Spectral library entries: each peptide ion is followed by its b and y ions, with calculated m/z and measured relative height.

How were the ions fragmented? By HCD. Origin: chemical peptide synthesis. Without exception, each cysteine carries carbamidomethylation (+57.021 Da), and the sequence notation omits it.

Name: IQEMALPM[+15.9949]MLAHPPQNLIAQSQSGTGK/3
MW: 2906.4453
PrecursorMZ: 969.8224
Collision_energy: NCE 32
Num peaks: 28
147.113 8 y1
204.134 13 y2
225.121 33 y5 2+
242.150 100 b2
305.182 15 y3
362.203 19 y4
371.193 77 b3
449.235 37 y5
502.233 8 b4
573.270 28 b5
577.294 15 y6
664.326 34 y7
686.354 7 b6
763.402 44 y15 2+
792.385 14 y8
831.932 14 y16 2+
863.422 47 y9
976.506 17 y10
1111.556 51 y21 2+
1122.571 4 b20 2+
1168.099 9 y22 2+
1203.617 14 y23 2+
1203.633 14 y12
1302.143 19 b24 2+
1333.659 10 y25 2+
1428.744 15 y14
1525.797 85 y15
1662.856 11 y16

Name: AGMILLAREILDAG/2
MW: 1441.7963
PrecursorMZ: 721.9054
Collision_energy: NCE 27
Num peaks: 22
147.076 27 y2
260.106 67 b3
262.103 37 y3
373.190 58 b4
375.187 29 y4
478.273 17 b9 2+
486.274 48 b5
534.815 20 b10 2+
591.357 14 b11 2+
599.359 22 b6
648.871 33 b12 2+
670.396 12 b7
773.415 16 y7
826.497 16 b8
844.452 50 y8
955.539 53 b9
957.536 70 y9
1068.623 100 b10
1070.620 74 y10
1181.708 70 b11
1183.704 11 y11
1296.734 28 b12

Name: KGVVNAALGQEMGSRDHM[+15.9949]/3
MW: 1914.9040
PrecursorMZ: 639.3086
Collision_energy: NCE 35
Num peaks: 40
166.053 95 y1
186.124 21 b2
249.655 5 b5 2+
285.192 33 b3
303.112 17 y2
320.692 20 b7 2+
331.140 2 y5 2+
359.650 7 y6 2+
377.235 7 b8 2+
384.261 35 b4
405.745 8 b9 2+
418.139 4 y3
425.171 12 y7 2+
469.775 2 b10 2+
489.692 5 y8 2+
498.303 21 b5
534.296 5 b11 2+
553.721 3 y9 2+
569.341 53 b6
574.240 6 y4
582.232 14 y10 2+
640.378 100 b7
661.272 10 y5
674.293 6 y12 2+
709.811 3 y13 2+
718.294 61 y6
753.462 36 b8
766.833 4 y14 2+
807.407 9 b16 2+
810.483 21 b9
816.367 3 y15 2+
849.334 36 y7
875.936 3 b17 2+
894.412 3 y17 2+
938.542 13 b10
978.377 21 y8
1067.584 9 b11
1106.435 3 y9
1163.457 17 y10
1276.541 4 y11

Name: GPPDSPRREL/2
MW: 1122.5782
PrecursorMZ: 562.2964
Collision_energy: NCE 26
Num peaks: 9
155.081 7 b2
252.134 2 b3
367.161 4 b4
379.219 100 y6 2+
432.228 4 b8 2+
485.259 6 y8 2+
496.749 14 b9 2+
757.432 3 y6
969.511 3 y8

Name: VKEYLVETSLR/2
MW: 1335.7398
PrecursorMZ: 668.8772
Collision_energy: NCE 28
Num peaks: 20
175.119 5 y1
228.171 34 b2
288.203 1 y2
357.213 23 b3
375.235 4 y3
476.283 13 y4
520.277 7 b4
605.325 30 y5
619.343 58 y10 2+
633.361 13 b5
704.394 47 y6
732.429 8 b6
817.478 36 y7
861.472 3 b7
962.519 2 b8
980.541 52 y8
1049.551 1 b9
1109.584 100 y9
1162.635 1 b10
1237.679 2 y10